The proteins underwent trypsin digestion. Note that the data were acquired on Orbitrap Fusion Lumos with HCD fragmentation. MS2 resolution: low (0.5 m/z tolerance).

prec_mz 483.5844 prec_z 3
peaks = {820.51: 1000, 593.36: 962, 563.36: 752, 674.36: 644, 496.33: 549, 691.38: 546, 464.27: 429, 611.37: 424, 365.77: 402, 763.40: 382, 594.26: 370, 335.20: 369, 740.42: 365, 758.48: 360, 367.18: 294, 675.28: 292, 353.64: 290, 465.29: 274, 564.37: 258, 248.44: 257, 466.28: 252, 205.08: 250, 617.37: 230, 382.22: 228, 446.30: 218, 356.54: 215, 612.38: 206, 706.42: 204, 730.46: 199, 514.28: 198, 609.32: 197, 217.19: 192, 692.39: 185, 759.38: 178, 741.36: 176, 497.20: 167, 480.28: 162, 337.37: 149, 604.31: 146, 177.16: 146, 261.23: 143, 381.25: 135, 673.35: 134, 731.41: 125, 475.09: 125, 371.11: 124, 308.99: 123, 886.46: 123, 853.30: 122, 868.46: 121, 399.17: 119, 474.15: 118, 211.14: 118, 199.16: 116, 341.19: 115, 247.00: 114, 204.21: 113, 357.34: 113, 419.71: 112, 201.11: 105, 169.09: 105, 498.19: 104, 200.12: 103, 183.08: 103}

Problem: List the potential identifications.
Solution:
1. EIRDPFQVESTK, 99%

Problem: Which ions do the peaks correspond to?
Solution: y_3 (335.20), y_4 (464.27), y_5 (563.36), y_6 (691.38), y_7^2 (419.71), b_4 (514.28), b_5 (611.37), b_6 (758.48), b_7 (886.46), y_4-18 (446.30), b_3-18 (381.25), b_3-17 (382.22), b_4-18 (496.33), b_5-18 (593.36), b_6-18 (740.42), b_7-18 (868.46), b_4-18+i (497.20), y_5+i (564.37), b_5-18+i (594.26), b_5+i (612.38), y_6+i (692.39), b_6-18+i (741.36), b_6+i (759.38)

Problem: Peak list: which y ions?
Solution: y3, y4, y5, y6 and y7.

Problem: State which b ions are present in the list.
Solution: b4, b5, b6 and b7.

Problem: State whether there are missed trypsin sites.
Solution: 1 left uncut: after R3.

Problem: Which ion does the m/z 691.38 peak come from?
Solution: m/z 691.38 is labelled y_6, which refers to the last 6 residues (QVESTK), charge 1+.